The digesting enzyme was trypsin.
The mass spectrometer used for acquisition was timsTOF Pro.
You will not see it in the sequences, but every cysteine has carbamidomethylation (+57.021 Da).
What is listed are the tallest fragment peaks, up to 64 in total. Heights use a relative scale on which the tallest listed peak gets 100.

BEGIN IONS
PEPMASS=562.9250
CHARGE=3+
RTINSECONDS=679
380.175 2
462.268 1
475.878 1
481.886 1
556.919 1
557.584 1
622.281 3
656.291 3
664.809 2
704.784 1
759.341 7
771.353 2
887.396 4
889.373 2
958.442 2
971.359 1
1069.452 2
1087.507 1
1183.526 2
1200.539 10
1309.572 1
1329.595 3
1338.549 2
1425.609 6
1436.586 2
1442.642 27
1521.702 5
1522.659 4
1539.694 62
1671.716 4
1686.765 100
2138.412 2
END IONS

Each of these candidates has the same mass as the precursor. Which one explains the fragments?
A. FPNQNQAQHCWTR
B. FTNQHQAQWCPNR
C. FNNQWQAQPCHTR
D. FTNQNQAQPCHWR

Which one? A, FPNQNQAQHCWTR. b and y ions that find a matching peak: 9 for A, 1 for B, 2 for C and 1 for D.

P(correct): 0.99
Peak assignments: p (1686.765); y12 (1539.694); y11 (1442.642); y9 (1200.539); y5 (759.341); y11-NH3 (1425.609); y12-H2O (1521.702); y12-NH3 (1522.659); y6 (887.396); y4 (622.281); y10-NH3²⁺ (656.291); y7 (958.442); y10²⁺ (664.809); y5²⁺ (380.175); y9-NH3 (1183.526); p-H2O³⁺ (556.919)